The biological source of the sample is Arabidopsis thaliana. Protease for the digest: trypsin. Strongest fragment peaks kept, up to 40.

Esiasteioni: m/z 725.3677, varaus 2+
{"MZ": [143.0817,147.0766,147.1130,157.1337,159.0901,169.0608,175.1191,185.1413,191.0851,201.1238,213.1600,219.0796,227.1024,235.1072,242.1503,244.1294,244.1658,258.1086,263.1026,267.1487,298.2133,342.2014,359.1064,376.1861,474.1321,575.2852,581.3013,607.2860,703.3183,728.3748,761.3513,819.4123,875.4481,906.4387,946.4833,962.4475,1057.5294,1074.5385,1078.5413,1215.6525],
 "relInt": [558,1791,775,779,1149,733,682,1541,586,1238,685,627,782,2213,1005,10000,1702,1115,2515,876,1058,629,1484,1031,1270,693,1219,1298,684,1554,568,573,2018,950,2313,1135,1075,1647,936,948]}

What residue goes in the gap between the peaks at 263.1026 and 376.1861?
With a residue mass of 113.0841, leucine or isoleucine (L/I) matches the gap of 113.0835.

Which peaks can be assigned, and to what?
y1	147.1130
y2	244.1658
y5	581.3013
y6	728.3748
y7	875.4481
y8	946.4833
y9	1074.5385
b2	263.1026
b3	376.1861
b5	575.2852
a2	235.1072

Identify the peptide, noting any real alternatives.
DFLQAFFAEHPK
Posterior probability: 0.90
Other possibilities: n/a